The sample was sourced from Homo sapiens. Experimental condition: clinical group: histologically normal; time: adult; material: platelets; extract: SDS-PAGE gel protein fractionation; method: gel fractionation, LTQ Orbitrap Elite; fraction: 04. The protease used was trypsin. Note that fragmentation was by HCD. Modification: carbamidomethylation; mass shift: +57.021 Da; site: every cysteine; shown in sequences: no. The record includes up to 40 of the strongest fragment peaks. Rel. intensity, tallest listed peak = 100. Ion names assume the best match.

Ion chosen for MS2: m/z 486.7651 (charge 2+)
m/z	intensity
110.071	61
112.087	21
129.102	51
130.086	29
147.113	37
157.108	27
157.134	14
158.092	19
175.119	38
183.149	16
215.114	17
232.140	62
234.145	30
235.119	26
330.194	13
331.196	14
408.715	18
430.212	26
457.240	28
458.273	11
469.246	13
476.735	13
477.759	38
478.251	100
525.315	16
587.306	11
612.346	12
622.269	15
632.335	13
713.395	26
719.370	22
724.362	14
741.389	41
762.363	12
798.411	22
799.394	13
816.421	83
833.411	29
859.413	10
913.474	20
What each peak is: y1 +R = 175.119 | y2 +G = 232.140 | y6 = 632.335 | y7 +S = 719.370 | y8 +P = 816.421 | y8^2 = 408.715 | b5 = 525.315 | b6 +S = 612.346 | b7 +Q(+0.98) = 741.389 | b8 +G = 798.411 | y1-18 = 157.108 | y1-17 = 158.092 | y2-17 = 215.114 | y8-17 = 799.394 | b7-17 = 724.362 | a7 = 713.395 | precursor-18^2 = 477.759 | precursor-17^2 = 478.251 | imm R-17 = 112.087
First choice: RPSALSQ(+0.98)GR
Confidence in the match: 99%
Competing matches: none found
Modifications: deamidation on Q7
Mass error: +0.8 ppm
Explained intensity: 56%
Neutral mass: 971.516 Da